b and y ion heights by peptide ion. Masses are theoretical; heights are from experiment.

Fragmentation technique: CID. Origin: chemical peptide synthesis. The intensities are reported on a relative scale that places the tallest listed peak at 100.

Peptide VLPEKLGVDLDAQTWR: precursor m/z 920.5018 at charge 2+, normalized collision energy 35
462.246 1 y(3)
567.350 1 b(5)
590.305 2 y(4)
625.853 2 b(12)++
661.342 14 y(5)
680.434 12 b(6)
701.378 9 y(12)++
737.456 3 b(7)
740.406 2 b(14)++
776.369 7 y(6)
814.426 100 y(14)++
833.446 1 b(15)++
836.524 9 b(8)
870.968 5 y(15)++
889.453 16 y(7)
951.551 6 b(9)
1004.480 16 y(8)
1064.635 2 b(10)
1103.548 6 y(9)
1160.569 29 y(10)
1179.662 7 b(11)
1250.699 2 b(12)
1273.654 15 y(11)
1401.749 2 y(12)
1627.844 2 y(14)

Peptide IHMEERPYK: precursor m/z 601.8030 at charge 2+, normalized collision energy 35
251.150 32 b(2)
382.191 14 b(3)
407.229 5 y(3)
476.731 4 y(7)++
511.233 7 b(4)
528.750 6 b(8)++
545.261 71 y(8)++
563.330 14 y(4)
640.276 9 b(5)
692.373 14 y(5)
796.377 9 b(6)
821.415 25 y(6)
952.456 100 y(7)
1056.493 5 b(8)

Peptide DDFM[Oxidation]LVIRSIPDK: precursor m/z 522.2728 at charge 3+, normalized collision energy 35
231.061 11 b(2)
358.208 8 y(6)++
359.193 25 y(3)
378.130 3 b(3)
414.751 21 y(7)++
464.285 23 y(8)++
472.277 3 y(4)
503.755 21 b(8)++
547.271 4 b(9)++
559.309 5 y(5)
594.344 47 y(10)++
603.813 8 b(10)++
638.249 4 b(5)
652.339 12 b(11)++
667.879 100 y(11)++
725.392 4 y(12)++
737.317 4 b(6)

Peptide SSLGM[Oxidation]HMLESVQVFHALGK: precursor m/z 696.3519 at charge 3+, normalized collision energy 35
204.134 2 y(2)
263.161 1 y(5)++
315.139 1 b(6)++
317.218 6 y(3)
336.695 2 y(6)++
386.229 5 y(7)++
388.255 11 y(4)
437.202 2 b(8)++
450.259 11 y(8)++
492.212 5 b(5)
499.793 7 y(9)++
501.723 3 b(9)++
525.314 20 y(5)
543.309 16 y(10)++
545.239 11 b(10)++
594.773 5 b(11)++
607.830 8 y(11)++
629.271 4 b(6)
658.802 21 b(12)++
664.372 10 y(12)++
672.383 66 y(6)
708.336 7 b(13)++
729.892 13 y(13)++
760.312 4 b(7)
771.451 53 y(7)
781.871 2 b(14)++
798.422 42 y(14)++
850.400 17 b(15)++
871.939 18 y(15)++
873.396 11 b(8)
885.919 21 b(16)++
899.510 50 y(8)
900.450 100 y(16)++
942.461 43 b(17)++
956.992 25 y(17)++
970.971 18 b(18)++
998.578 4 y(9)
1000.508 1 y(18)++
1002.438 16 b(9)
1085.610 5 y(10)
1089.470 10 b(10)
1188.539 7 b(11)
1214.653 3 y(11)
1316.597 3 b(12)
1327.737 1 y(12)
1415.666 1 b(13)
1562.734 1 b(14)

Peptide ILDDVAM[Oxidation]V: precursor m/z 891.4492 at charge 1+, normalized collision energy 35
265.122 5 y(2)
336.159 23 y(3)
342.202 6 b(3)
435.227 8 y(4)
457.229 9 b(4)
550.254 8 y(5)
556.298 39 b(5)
627.335 56 b(6)
665.281 19 y(6)
774.370 100 b(7)
778.365 3 y(7)

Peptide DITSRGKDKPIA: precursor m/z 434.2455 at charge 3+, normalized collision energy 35
229.118 4 b(2)
428.287 2 y(4)
486.285 4 y(9)++
536.809 100 y(10)++
543.314 1 y(5)
606.341 2 b(11)++